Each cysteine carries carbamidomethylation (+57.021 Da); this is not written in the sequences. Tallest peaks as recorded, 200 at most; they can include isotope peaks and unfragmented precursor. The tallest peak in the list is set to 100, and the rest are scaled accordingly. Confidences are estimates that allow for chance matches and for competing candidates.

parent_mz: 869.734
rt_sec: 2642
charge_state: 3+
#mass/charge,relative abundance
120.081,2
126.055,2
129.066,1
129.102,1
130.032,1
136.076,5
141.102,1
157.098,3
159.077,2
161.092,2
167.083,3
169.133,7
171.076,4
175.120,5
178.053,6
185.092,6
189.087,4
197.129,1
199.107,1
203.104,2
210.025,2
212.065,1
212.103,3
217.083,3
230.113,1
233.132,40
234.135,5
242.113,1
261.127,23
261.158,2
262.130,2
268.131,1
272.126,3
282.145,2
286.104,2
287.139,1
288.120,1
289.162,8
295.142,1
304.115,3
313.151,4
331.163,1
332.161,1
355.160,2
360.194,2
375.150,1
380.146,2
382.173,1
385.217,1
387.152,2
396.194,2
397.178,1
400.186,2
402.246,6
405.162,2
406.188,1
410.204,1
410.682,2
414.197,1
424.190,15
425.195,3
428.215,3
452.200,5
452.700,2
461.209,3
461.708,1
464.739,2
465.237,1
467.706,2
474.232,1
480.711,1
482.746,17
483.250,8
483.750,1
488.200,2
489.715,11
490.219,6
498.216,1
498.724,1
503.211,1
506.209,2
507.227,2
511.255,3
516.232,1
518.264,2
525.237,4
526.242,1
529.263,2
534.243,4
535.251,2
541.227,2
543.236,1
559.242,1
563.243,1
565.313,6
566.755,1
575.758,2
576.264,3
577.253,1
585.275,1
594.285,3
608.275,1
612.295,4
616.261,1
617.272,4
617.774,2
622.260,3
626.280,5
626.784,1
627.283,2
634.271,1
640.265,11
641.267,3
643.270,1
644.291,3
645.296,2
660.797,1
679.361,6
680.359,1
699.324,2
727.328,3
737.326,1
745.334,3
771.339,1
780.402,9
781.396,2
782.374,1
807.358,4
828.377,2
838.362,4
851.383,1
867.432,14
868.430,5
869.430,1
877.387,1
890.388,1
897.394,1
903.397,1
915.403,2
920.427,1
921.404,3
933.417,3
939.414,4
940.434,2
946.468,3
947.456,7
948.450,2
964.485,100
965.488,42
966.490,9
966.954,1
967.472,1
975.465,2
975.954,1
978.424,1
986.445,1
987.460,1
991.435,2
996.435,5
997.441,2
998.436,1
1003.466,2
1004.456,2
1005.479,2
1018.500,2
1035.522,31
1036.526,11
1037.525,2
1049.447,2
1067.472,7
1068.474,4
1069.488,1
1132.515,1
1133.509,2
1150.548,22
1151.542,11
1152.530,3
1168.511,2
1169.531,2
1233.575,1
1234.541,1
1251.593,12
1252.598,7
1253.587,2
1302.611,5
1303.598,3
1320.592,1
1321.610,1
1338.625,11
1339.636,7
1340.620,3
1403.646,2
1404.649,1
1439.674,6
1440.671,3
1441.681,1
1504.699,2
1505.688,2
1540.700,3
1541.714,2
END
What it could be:
1) M(ox)IYTDPTTGATTSTDAPSTNYLNR, 99%
PTMs: oxidation on M1; Theoretical neutral mass: 2606.1806 Da; Matched intensity: 72%; Neutral mass: 2606.180 Da
Peak identities: 175.120 y1 +R, 289.162 y2 +N, 402.246 y3 +L, 565.313 y4 +Y, 780.402 y6 +TN, 867.432 y7 +S, 964.485 y8 +P, 482.746 y8++, 1035.522 y9 +A, 518.264 y9++, 1150.548 y10 +D, 1251.593 y11 +T, 1338.625 y12 +S, 1439.674 y13 +T, 261.127 b2 +M(ox)I, 424.190 b3 +Y, 525.237 b4 +T, 640.265 b5 +D, 838.362 b7 +PT, 939.414 b8 +T, 996.435 b9 +G, 1067.472 b10 +A, 1168.511 b11 +T, 385.217 y3-NH3, 946.468 y8-H2O, 947.456 y8-NH3, 474.232 y8-NH3++, 1018.500 y9-NH3, 1233.575 y11-H2O, 1321.610 y12-NH3, 975.465 y19-H2O++, 975.954 y19-NH3++, 197.129 b2-CH4SO, 360.194 b3-CH4SO, 507.227 b4-H2O, 576.264 b5-CH4SO, 622.260 b5-H2O, 921.404 b8-H2O, 978.424 b9-H2O, 1003.466 b10-CH4SO, 233.132 a2, 396.194 a3, 129.066 GA internal, 157.098 PS-CO internal, 159.077 TG internal, 161.092 TS-CO internal, 167.083 PS-H2O internal, 171.076 TS-H2O internal, 185.092 PS internal, 189.087 TS internal, 199.107 PT internal, 203.104 TT internal, 212.103 TGA-H2O internal, 217.083 TD internal, 230.113 TGA internal, 286.104 STD-H2O internal, 288.120 TDA internal, 304.115 STD internal, 331.163 TTGA internal, 375.150 STDA internal, 380.146 YTD internal, 400.186 PSTN internal, 405.162 TSTD internal, 428.215 PTTGA internal, 529.263 PTTGAT internal, 563.243 PSTNY internal, 136.076 Imm-Y, 234.135 a2 M+1, 262.130 b2 M+1, 425.195 b3 M+1, 483.250 y8++ M+1, 483.750 y8++ M+2, 526.242 b4 M+1, 641.267 b5 M+1, 868.430 y7 M+1, 869.430 y7 M+2, 965.488 y8 M+1, 966.490 y8 M+2, 997.441 b9 M+1, 998.436 b9 M+2, 1036.526 y9 M+1, 1037.525 y9 M+2, 1068.474 b10 M+1, 1151.542 y10 M+1, 1252.598 y11 M+1, 1339.636 y12 M+1, 1440.671 y13 M+1, 1441.681 y13 M+2

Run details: The digest was prepared with trypsin. Setup: Q Exactive, HCD.